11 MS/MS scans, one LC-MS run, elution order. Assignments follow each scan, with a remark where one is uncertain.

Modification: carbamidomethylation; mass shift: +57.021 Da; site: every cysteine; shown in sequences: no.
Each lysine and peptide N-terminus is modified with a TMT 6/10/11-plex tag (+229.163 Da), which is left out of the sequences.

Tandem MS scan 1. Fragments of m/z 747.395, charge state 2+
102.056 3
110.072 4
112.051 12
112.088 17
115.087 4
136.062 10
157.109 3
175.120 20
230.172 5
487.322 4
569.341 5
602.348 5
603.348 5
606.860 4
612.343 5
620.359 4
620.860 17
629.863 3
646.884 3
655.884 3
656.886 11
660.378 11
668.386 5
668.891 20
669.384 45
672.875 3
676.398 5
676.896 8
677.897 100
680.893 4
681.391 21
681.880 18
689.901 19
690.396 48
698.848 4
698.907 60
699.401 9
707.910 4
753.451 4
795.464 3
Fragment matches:
y1: 175.120
Imm-R-NH3: 112.088
y5: 569.341
cleaved tag: 230.172
b3: 602.348
b2: 487.322
y1-H2O: 157.109
Best match: TRDRS(+79.97)PSPLR - 0.85

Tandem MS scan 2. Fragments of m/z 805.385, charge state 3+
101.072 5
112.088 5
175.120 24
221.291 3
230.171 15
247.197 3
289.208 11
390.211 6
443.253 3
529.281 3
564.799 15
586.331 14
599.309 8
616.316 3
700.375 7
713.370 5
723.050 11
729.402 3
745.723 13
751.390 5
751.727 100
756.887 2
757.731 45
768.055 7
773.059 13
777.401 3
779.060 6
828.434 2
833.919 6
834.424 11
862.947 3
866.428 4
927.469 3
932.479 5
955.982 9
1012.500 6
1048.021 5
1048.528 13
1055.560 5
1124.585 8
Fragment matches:
y1: 175.120
cleaved tag: 230.171
y5: 586.331
a1: 289.208
y10-H3PO4: 1124.585
y6: 700.375
y3: 390.211
Imm-R-NH3: 112.088
y9: 1055.560
Imm-Q: 101.072
b6-NH3: 932.479
b5-CH4SO: 729.402
b3-CH4SO: 529.281
b4-CH4SO: 616.316
y7: 828.434
Best match: SM(+15.99)ESLRQDS(+79.97)LNQNPVSQR - 0.80 / S(+79.97)M(+15.99)ESLRQDSLNQNPVSQR - 0.05
Same sequence; the site is what is uncertain.

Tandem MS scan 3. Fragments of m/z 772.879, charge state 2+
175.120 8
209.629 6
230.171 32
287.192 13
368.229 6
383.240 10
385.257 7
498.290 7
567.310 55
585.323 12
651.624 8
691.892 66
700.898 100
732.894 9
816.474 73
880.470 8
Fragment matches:
y8-CH4SO: 816.474
b4-H3PO4: 567.310
cleaved tag: 230.171
b1: 287.192
y1: 175.120
y8: 880.470
b3: 498.290
y3: 385.257
y3-NH3: 368.229
Best match: GPNS(+79.97)PPPGM(+15.99)PLR - 0.90

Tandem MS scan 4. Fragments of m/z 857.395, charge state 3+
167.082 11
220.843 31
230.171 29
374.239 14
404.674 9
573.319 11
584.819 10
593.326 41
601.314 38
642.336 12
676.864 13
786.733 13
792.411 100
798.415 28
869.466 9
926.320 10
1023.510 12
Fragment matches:
y8^2: 593.326
b4: 601.314
cleaved tag: 230.171
y4^2: 374.239
b10-H3PO4: 1023.510
a4: 573.319
y8-NH3^2: 584.819
Best match: GGQEPAGAGS(+79.97)PS(+79.97)PPEDRNTK - 0.60

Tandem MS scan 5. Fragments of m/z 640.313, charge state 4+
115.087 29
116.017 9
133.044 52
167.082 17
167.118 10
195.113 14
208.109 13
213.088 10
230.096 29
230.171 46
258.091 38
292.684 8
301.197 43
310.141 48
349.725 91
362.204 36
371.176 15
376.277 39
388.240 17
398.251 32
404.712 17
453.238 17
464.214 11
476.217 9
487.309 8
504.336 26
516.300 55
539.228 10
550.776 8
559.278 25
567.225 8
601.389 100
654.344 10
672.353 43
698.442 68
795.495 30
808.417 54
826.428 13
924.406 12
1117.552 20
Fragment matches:
y3: 601.389
y4^2: 349.725
y4: 698.442
b3: 516.300
Imm-C(cam): 133.044
internal-PPD: 310.141
cleaved tag: 230.171
b5-H3PO4: 672.353
y3^2: 301.197
y1: 376.277
internal-PC: 258.091
y5^2: 398.251
y5: 795.495
internal-PC-CO: 230.096
y2: 504.336
b2: 388.240
internal-PCL: 371.176
internal-PP: 195.113
b7-H3PO4: 826.428
b7: 924.406
internal-PGPPD: 464.214
internal-PP-CO: 167.118
internal-PD: 213.088
y3-NH3^2: 292.684
internal-PPDPC: 567.225
y2-NH3: 487.309
Best match: ASQSS(+79.97)PGPPDPCLCPPPQK - 0.80 / ASQS(+79.97)SPGPPDPCLCPPPQK - 0.20
Same sequence; the site is what is uncertain.

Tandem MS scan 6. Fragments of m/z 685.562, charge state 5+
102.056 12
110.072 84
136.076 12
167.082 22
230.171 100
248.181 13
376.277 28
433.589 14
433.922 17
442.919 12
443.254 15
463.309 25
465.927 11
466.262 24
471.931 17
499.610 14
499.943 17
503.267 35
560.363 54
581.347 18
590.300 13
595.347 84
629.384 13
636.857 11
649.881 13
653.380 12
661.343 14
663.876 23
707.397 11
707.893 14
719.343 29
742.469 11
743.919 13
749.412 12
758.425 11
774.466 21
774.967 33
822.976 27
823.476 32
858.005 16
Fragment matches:
cleaved tag: 230.171
b7^2: 595.347
Imm-H: 110.072
y3: 560.363
b3: 503.267
y10-H3PO4^2 isotope: 774.967
b5: 719.343
y1: 376.277
y2: 463.309
b8^2: 663.876
y10-H3PO4^2: 774.466
b9^3: 471.931
b8^3 isotope: 443.254
b9^2 isotope: 707.893
y4-H3PO4: 629.384
b4: 590.300
b8^3: 442.919
Imm-Y: 136.076
Imm-E: 102.056
y5-H3PO4: 742.469
b9^2: 707.397
Best match: SADSELKHSTPS(+79.97)PTKYSLS(+79.97)PSK - 0.60 / SADSELKHST(+79.97)PSPTKYSLS(+79.97)PSK - 0.30
Same sequence; the site is what is uncertain.

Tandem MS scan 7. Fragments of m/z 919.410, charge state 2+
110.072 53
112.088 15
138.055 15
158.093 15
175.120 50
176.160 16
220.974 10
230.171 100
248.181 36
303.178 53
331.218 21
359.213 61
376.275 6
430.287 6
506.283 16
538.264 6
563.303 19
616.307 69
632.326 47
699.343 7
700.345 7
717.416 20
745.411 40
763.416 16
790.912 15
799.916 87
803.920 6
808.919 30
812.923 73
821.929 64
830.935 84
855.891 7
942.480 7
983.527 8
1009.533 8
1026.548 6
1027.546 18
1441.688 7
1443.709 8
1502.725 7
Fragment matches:
cleaved tag: 230.171
y5: 616.307
b1: 359.213
y2: 303.178
y1: 175.120
b4-H2O: 632.326
b5-H2O: 745.411
a1: 331.218
b3: 563.303
b2: 506.283
b5: 763.416
Imm-R-NH3: 112.088
y1-NH3: 158.093
y6-H3PO4: 699.343
Best match: EFGSLPT(+79.97)T(+79.97)PSEQR - 0.85 / EFGS(+79.97)LPTT(+79.97)PSEQR - 0.10
Same sequence; the site is what is uncertain.

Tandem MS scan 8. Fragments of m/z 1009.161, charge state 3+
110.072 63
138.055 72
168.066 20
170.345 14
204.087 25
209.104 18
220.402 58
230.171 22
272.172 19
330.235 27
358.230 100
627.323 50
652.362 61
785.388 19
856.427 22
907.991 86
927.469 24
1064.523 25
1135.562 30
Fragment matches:
b1: 358.230
Imm-H: 110.072
b4-H3PO4: 652.362
y6: 627.323
y12: 1135.562
a1: 330.235
y11: 1064.523
y10: 927.469
cleaved tag: 230.171
y9: 856.427
y8: 785.388
y2: 272.172
internal-AH: 209.104
Best match: QPS(+79.97)QPTTSQSLGQLQAHAASAPGSNPR - 0.40 / QPSQPTTS(+79.97)QSLGQLQAHAASAPGSNPR - 0.15 / QPSQPTTSQS(+79.97)LGQLQAHAASAPGSNPR - 0.15 / QPSQPTT(+79.97)SQSLGQLQAHAASAPGSNPR - 0.10
Same sequence; the site is what is uncertain.

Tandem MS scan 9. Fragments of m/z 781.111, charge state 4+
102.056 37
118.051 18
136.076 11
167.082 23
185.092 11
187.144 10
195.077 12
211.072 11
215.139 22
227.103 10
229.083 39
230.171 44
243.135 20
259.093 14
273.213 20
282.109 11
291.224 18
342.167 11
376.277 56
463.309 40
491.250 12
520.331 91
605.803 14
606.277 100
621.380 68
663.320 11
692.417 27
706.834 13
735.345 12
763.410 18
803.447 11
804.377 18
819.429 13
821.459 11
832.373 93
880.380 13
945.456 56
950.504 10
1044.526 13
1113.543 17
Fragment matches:
b3: 606.277
b5: 832.373
y3: 520.331
y4: 621.380
b6: 945.456
y1: 376.277
cleaved tag: 230.171
y2: 463.309
Imm-E: 102.056
y5: 692.417
internal-TL: 215.139
internal-EL: 243.135
a5: 804.377
b8-H3PO4: 1113.543
internal-EE: 259.093
b7: 1044.526
b2: 491.250
y6-H2O: 803.447
y6: 821.459
internal-PE: 227.103
internal-TL-CO: 187.144
y7: 950.504
Best match: CTDPELVS(+79.97)PDSGCETTLEEATGSK - 0.98

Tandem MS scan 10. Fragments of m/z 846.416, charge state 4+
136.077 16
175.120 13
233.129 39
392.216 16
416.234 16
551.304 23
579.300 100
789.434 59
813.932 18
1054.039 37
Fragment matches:
b3: 579.300
b5: 789.434
y23-H3PO4^2: 1054.039
a3: 551.304
y8^2: 392.216
b2: 416.234
Imm-Y: 136.077
y1: 175.120
Best match: EGYPLPYEPPATDGS(+79.97)PGPTPVPAPGPGSGRR - 0.25 / EGYPLPYEPPATDGSPGPT(+79.97)PVPAPGPGSGRR - 0.15 / EGYPLPYEPPAT(+79.97)DGSPGPTPVPAPGPGSGRR - 0.10
Same sequence; the site is what is uncertain.

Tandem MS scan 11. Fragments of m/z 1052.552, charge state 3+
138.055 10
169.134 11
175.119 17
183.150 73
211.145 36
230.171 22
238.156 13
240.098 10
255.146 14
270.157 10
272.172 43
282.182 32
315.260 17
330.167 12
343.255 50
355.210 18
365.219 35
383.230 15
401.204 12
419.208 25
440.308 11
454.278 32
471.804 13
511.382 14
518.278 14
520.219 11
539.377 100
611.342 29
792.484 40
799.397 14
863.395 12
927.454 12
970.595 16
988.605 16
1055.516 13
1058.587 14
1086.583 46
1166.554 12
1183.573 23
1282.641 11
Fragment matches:
b3: 539.377
internal-PI-CO: 183.150
b1: 343.255
b8: 1086.583
y2: 272.172
b6-H3PO4: 792.484
internal-PI: 211.145
y4-CH4SO: 454.278
internal-PIA: 282.182
internal-PIATID: 611.342
y3: 419.208
y10-CH4SO: 1183.573
cleaved tag: 230.171
y3-CH4SO: 355.210
y1: 175.119
a1: 315.260
b8-H3PO4: 988.605
internal-PIAT: 383.230
a3: 511.382
y2-NH3: 255.146
y4: 518.278
y7-CH4SO: 799.397
a8: 1058.587
y9-CH4SO: 1055.516
internal-ATID: 401.204
y8-CH4SO: 927.454
y7: 863.395
internal-TID: 330.167
b2: 440.308
y11-CH4SO: 1282.641
Best match: IPVPSS(+79.97)PVPIATIDLVQQQTEDVM(+15.99)PR - 0.65 / IPVPS(+79.97)SPVPIATIDLVQQQTEDVM(+15.99)PR - 0.25
Same sequence; the site is what is uncertain.

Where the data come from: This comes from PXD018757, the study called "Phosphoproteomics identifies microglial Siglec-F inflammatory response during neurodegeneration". The sample was taken from Mus musculus. Phosphoproteomics of mouse models of neurodegeneration (CK-p25, 5XFAD, Tau P301S) in hippocampus and cortex, compared with wild-type or control mice. TMT-multiplexed peptides were enriched for phosphotyrosine, MAPK/CDK substrate motifs or global phosphopeptides. Recorded for this sample: method: TMT labelled, phosphopeptide enrichment, LC-MS/MS. Digestion: trypsin. Fragmentation = HCD.